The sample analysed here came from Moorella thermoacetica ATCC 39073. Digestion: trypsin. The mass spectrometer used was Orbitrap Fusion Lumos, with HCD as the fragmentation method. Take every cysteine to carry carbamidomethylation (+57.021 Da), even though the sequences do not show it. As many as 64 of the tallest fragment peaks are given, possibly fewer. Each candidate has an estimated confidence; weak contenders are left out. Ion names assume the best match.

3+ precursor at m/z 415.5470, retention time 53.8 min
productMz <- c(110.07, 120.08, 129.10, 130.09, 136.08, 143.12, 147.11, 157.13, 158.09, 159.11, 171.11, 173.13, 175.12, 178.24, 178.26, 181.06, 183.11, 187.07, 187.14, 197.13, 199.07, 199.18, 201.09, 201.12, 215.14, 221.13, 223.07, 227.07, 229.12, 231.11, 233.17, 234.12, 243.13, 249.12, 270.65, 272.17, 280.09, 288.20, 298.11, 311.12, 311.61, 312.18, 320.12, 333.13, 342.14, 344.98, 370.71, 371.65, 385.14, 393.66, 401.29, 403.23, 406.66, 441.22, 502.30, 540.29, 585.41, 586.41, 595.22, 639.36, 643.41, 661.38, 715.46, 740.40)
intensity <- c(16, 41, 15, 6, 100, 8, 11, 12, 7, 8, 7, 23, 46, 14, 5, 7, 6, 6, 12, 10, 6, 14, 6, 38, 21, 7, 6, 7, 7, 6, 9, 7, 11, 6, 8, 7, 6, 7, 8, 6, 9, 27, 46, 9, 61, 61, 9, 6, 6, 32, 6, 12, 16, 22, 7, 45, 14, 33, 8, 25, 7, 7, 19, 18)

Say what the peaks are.
y1 (175.12), y4 (540.29), Imm-F (120.08), y5 (639.36), y3 (441.22), y6 (740.40), Imm-H (110.07), y6 2+ (370.71), y4 2+ (270.65), y1-NH3 (158.09), b2-H2O (227.07)

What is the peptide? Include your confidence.
EDLFTVVHER [98%]

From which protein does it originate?
Molybdopterin oxidoreductase (Moth_1243, Q2RJ32), residues 398 to 407 (shared; other genes: 3).

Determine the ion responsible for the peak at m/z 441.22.
For m/z 441.22, the assignment is y3: the last 3 residues (HER), charge 1+.

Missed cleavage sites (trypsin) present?
None present.